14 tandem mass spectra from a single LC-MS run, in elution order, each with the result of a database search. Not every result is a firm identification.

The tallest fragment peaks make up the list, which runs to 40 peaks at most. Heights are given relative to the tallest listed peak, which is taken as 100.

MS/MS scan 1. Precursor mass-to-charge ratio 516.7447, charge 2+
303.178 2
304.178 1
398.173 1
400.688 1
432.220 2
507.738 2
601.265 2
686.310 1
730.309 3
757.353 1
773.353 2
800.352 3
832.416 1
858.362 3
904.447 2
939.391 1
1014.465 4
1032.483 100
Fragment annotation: y3 (303.178) | y4 (432.220) | b5 (601.265) | b6 (730.309) | b8 (858.362) | y6-17 (686.310) | y7-17 (800.352) | y7-17^2 (400.688) | precursor-18^2 (507.738) | precursor (1032.483)
Top hit: SQNRDEAGR (prob. 90%)
Modifications: none
Mass error: +0.4 ppm
Bonds covered: 3 of 8
Measured neutral mass: 1031.475 Da

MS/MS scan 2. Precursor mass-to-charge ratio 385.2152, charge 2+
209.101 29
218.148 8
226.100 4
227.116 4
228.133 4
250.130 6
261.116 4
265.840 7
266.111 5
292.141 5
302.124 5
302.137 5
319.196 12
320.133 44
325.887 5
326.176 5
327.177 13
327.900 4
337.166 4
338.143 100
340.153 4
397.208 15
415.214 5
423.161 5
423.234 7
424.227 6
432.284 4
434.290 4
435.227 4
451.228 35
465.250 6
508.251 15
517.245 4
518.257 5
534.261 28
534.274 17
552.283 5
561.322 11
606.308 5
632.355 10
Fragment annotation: y2 (218.148) | y3 (319.196) | y4 (432.284) | y5 (561.322) | y6 (632.355) | b2 (209.101) | b3 (338.143) | b4 (451.228) | b5 (552.283) | b3-18 (320.133) | b5-18 (534.261) | a4 (423.234) | internal AELT (415.214)
Top hit: HAELTAK (prob. 99%)
Modifications: none
Mass error: +3.7 ppm
Bonds covered: 5 of 6
Measured neutral mass: 768.416 Da

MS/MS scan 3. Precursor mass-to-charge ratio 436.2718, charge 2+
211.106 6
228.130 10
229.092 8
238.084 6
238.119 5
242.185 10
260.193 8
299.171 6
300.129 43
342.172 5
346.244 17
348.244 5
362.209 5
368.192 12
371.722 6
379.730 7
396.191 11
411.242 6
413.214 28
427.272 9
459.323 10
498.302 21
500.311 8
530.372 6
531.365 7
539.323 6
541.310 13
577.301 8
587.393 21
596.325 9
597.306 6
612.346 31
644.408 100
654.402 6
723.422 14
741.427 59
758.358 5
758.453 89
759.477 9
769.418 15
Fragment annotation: y3 (346.244) | y4 (459.323) | y5 (530.372) | y6 (587.393) | y7 (644.408) | y8 (758.453) | y8^2 (379.730) | b2 (228.130) | b4 (342.172) | b5 (413.214) | b7 (654.402) | y8-17 (741.427) | b2-17 (211.106) | b5-17 (396.191) | precursor-18^2 (427.272) | internal NGG (229.092) | internal LK (242.185) | internal GGAL (299.171) | internal NGGA (300.129)
Top hit: INGGALKAK (prob. 99%)
Modifications: none
Mass error: +0.4 ppm
Bonds covered: 7 of 8
Measured neutral mass: 870.529 Da

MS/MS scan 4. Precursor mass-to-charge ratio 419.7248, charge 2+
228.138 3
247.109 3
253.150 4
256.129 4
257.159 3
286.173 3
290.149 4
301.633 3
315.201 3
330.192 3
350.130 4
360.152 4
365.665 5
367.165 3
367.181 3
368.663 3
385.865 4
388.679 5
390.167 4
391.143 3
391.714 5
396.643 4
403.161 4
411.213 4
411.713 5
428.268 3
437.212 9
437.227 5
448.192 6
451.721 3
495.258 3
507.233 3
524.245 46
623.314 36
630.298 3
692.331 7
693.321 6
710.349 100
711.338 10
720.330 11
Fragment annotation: y2 (290.149) | y3 (437.212) | y4 (524.245) | y5 (623.314) | y6 (710.349) | b3 (315.201) | y6-18 (692.331) | y6-17 (693.321) | precursor-17^2 (411.213)
Top hit: KSVSFDR (prob. 99%)
Modifications: none
Mass error: +0.7 ppm
Bonds covered: 5 of 6
Measured neutral mass: 837.435 Da

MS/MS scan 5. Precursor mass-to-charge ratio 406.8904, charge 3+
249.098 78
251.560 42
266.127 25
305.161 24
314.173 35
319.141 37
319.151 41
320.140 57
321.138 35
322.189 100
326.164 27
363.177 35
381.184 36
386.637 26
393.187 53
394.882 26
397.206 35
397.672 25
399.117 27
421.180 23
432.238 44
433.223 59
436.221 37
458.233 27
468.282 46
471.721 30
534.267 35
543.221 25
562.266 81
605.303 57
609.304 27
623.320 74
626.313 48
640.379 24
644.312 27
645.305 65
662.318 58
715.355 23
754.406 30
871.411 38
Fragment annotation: y6 (640.379) | b2 (266.127) | b2-17 (249.098) | b3-18 (319.151) | b3-17 (320.140) | b4-18 (432.238) | b4-17 (433.223) | b5-17 (562.266) | b6-18 (662.318) | b8-17 (871.411) | b9-17^2 (471.721) | internal ALE (314.173) | internal HAL (322.189)
Top hit: QHALETAHALK (prob. 60%)
Measured neutral mass: 1217.649 Da

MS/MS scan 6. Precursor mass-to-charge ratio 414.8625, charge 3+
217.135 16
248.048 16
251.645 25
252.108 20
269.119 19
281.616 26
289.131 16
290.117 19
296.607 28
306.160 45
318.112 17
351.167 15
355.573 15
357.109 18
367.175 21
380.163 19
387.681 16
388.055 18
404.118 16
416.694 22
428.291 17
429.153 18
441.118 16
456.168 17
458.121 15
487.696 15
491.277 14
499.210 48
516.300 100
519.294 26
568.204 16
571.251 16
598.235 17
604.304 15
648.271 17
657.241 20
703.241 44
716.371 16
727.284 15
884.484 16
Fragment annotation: y2 (306.160) | y4 (516.300) | y6 (716.371) | b4 (367.175) | b6 (598.235) | b7 (727.284) | y2-17 (289.131) | internal GTHC(cam) (456.168)
Top hit: AGTHC(cam)AEPLMR (prob. 99%)
Modifications: carbamidomethylation on C5
Mass error: +0.9 ppm
Bonds covered: 5 of 10
Measured neutral mass: 1241.566 Da

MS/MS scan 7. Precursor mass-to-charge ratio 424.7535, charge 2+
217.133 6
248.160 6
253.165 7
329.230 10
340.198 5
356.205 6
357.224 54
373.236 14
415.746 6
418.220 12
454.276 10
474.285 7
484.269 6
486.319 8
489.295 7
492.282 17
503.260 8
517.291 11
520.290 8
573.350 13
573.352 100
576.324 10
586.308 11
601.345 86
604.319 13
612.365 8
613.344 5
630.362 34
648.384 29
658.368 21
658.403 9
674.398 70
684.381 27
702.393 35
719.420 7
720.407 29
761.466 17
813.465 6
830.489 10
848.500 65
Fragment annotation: y2 (248.160) | y4 (492.282) | y5 (648.384) | y6 (761.466) | b3 (357.224) | b4 (454.276) | b5 (601.345) | b6 (702.393) | b3-17 (340.198) | b6-18 (684.381) | a3 (329.230) | a5 (573.350) | a6 (674.398) | precursor-18^2 (415.746) | precursor (848.500)
Top hit: SLRPFTK (prob. 99%)
Modifications: none
Mass error: +1.0 ppm
Bonds covered: 6 of 6
Measured neutral mass: 847.492 Da

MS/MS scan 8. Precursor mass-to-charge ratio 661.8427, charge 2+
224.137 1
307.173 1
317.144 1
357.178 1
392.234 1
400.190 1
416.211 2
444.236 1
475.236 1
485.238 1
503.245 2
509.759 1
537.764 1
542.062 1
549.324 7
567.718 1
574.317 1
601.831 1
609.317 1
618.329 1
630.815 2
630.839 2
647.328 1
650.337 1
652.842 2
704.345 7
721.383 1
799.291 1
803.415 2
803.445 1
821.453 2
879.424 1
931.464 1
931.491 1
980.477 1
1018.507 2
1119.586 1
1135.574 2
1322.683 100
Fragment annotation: y4 (549.324) | y6 (721.383) | y11^2 (618.329) | b5 (503.245) | y5-17 (647.328) | y6-17 (704.345) | y7-17 (803.415) | y8-17 (931.464) | y9-17 (1018.507) | y9-17^2 (509.759) | y11-18^2 (609.317) | b4-18 (357.178) | b5-18 (485.238) | precursor-18^2 (652.842) | precursor (1322.683)
Top hit: SVTSQVGDAFRR (prob. 90%)
Modifications: none
Mass error: -2.3 ppm
Bonds covered: 4 of 11
Measured neutral mass: 1321.671 Da

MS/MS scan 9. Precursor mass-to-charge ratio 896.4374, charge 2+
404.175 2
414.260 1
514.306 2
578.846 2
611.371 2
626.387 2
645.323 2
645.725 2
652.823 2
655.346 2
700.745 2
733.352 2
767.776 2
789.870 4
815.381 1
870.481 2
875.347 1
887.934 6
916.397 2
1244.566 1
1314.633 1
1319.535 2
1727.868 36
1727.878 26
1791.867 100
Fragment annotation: b6 (626.387) | b14 (1314.633) | y3-64 (414.260) | y6-18 (733.352) | precursor-17^2 (887.934) | precursor (1791.867)
Top hit: LTIQAVAGDGDSADRM(ox)R (prob. 60%)
Measured neutral mass: 1790.860 Da

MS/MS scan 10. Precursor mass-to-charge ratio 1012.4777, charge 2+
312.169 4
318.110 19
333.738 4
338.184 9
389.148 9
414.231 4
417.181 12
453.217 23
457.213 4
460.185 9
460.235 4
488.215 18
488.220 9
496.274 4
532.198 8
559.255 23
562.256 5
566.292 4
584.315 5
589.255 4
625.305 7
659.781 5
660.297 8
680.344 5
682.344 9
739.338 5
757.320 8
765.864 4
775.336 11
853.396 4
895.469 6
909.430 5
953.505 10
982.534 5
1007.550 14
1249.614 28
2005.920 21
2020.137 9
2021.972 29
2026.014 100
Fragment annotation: y2 (338.184) | y3 (453.217) | y4 (566.292) | y5 (680.344) | y12 (1249.614) | y12^2 (625.305) | b3 (318.110) | b4 (417.181) | b5 (488.215) | b6 (559.255) | b7 (660.297) | b8 (775.336) | b8-18 (757.320)
Top hit: DAMVAATDPGGSGTINLDYR (prob. 99%)
Modifications: none
Mass error: +4.5 ppm
Bonds covered: 10 of 19
Measured neutral mass: 2022.941 Da

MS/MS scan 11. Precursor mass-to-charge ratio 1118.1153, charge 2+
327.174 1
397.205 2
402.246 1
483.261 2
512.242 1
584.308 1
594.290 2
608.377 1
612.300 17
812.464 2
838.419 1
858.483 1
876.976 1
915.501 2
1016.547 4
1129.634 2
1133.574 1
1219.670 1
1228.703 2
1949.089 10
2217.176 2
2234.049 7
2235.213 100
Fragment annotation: y4 (402.246) | y9 (858.483) | y10 (915.501) | y11 (1016.547) | y12 (1129.634) | y13 (1228.703) | y18^2 (812.464) | y19^2 (876.976) | y21 (1949.089) | b6 (483.261) | b7 (612.300) | b14 (1219.670) | b7-18 (594.290) | a7 (584.308) | precursor (2235.213)
Top hit: ASGAPVEPGAGIVLTGGASQLAGVR (prob. 90%)
Modifications: none
Mass error: +6.3 ppm
Bonds covered: 9 of 24
Measured neutral mass: 2234.216 Da

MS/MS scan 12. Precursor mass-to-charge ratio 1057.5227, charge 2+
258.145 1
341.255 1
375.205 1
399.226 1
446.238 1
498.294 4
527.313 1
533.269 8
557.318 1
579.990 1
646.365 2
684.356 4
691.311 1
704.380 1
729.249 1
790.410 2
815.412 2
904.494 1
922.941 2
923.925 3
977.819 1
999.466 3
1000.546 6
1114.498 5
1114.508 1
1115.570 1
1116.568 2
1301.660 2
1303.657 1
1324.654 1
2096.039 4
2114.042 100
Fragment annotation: y3 (375.205) | y4 (446.238) | y5 (533.269) | y8 (790.410) | y10 (1000.546) | y11 (1115.570) | y12 (1301.660) | y17^2 (922.941) | b5 (498.294) | b7 (684.356) | b10 (1114.508) | b12 (1324.654) | precursor (2114.042) | internal LSG (258.145)
Top hit: LGVVEGEEWDPLSGLSAAER (prob. 98%)
Modifications: none
Mass error: -0.9 ppm
Bonds covered: 10 of 19
Measured neutral mass: 2113.031 Da

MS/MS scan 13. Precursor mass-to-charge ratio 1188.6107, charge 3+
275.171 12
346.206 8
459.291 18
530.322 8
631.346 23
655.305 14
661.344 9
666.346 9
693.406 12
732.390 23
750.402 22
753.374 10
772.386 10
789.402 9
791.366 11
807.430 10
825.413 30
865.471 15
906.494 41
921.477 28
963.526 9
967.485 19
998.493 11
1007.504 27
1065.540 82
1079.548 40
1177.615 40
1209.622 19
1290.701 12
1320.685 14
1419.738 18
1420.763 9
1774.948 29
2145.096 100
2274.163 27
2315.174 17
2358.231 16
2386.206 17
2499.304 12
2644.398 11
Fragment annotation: y3 (275.171) | y4 (346.206) | y5 (459.291) | y6 (530.322) | y7 (693.406) | y10 (921.477) | y12 (1065.540) | y15 (1320.685) | y21 (1774.948) | y26 (2274.163) | b7 (750.402) | b8 (807.430) | b9 (906.494) | b10 (963.526) | b12 (1177.615) | b13 (1290.701) | b14 (1419.738) | b23 (2145.096) | b25 (2315.174) | b26 (2386.206) | b27 (2499.304) | b6-18 (631.346) | b7-18 (732.390) | b8-18 (789.402) | a26 (2358.231)
Top hit: TAIYTVTGVGDVLEPGESLGGGAVAAIGSGGNYALAAGK (prob. 99%)
Modifications: none
Mass error: -1.5 ppm
Bonds covered: 19 of 38
Measured neutral mass: 3562.810 Da

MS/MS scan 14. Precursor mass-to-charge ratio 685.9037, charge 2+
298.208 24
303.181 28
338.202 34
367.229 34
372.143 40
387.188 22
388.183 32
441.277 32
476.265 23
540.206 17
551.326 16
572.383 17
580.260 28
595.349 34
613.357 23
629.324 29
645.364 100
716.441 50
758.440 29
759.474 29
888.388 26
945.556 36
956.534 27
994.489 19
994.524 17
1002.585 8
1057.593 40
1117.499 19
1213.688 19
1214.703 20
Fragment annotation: y3 (303.181) | y7 (645.364) | y8 (758.440) | y11 (1057.593) | b6 (613.357) | b6-18 (595.349)
Top hit: SIILDALGLATGAR (prob. 90%)
Modifications: none
Mass error: -0.0 ppm
Bonds covered: 4 of 13
Measured neutral mass: 1369.793 Da

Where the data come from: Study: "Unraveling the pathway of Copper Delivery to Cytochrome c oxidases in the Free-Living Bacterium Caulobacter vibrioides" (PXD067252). This sample is of Caulobacter vibrioides NA1000 origin. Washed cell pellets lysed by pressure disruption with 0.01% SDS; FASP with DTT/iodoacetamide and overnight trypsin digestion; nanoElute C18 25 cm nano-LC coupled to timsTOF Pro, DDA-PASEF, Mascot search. Protease used: trypsin. MS/MS acquired on timsTOF Pro.